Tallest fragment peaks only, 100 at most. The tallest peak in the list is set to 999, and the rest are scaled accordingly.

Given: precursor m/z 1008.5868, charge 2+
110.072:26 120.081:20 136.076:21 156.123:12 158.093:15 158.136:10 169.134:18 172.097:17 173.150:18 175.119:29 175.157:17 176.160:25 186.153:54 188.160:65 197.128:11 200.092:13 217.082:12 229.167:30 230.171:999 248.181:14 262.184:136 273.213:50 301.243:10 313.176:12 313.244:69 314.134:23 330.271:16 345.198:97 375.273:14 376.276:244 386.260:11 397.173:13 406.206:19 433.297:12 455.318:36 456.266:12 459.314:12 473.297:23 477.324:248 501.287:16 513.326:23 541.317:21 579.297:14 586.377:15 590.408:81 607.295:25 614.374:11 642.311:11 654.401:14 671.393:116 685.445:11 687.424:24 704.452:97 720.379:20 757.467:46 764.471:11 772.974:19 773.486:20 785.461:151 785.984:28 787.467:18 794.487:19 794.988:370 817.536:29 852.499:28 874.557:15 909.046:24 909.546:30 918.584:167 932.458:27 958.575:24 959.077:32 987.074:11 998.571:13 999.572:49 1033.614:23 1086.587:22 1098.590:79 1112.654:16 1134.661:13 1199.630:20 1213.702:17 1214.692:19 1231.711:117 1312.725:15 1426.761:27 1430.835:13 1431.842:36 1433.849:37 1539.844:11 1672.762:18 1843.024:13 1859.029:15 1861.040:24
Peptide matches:
1. [+229.1629]-VIDK[+100.0160]PTDTLNITK[+229.1629], probability 0.90
Calculated monoisotopic mass: 2015.1556 Da; Mass error: +1.7 ppm; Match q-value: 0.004; Taxon: Mus musculus; Observed mass: 2015.159 Da; Order not shown by the fragments: V1-K4
Fragment matches: 230.171 tag ion; 301.243 a1; 314.134 internal-PTD; 376.276 y1; 459.314 y2-H2O; 477.324 y2; 590.408 y3; 642.311 internal-PTDTLN; 687.424 y4-NH3; 704.452 y4; 757.467 a4; 785.461 b4; 817.536 y5; 918.584 y6; 999.572 prec-H2O 2+; 1033.614 y7; 1098.590 b7; 1134.661 y8; 1199.630 b8; 1213.702 y9-H2O; 1214.692 y9-NH3; 1231.711 y9; 1312.725 b9; 1426.761 b10; 1539.844 b11

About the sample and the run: Organism of origin: Mus musculus. Experimental condition: strain: C57BL/6 background; material: tibialis anterior muscle; health: mixed: healthy and Duchenne muscular dystrophy models; multiplexed genotypes: wild type, mdx, mdx52 (3 mice each); fraction: IEF fraction 18. The enzyme used for digestion was trypsin. MS instrument: Q Exactive | fragmentation: HCD.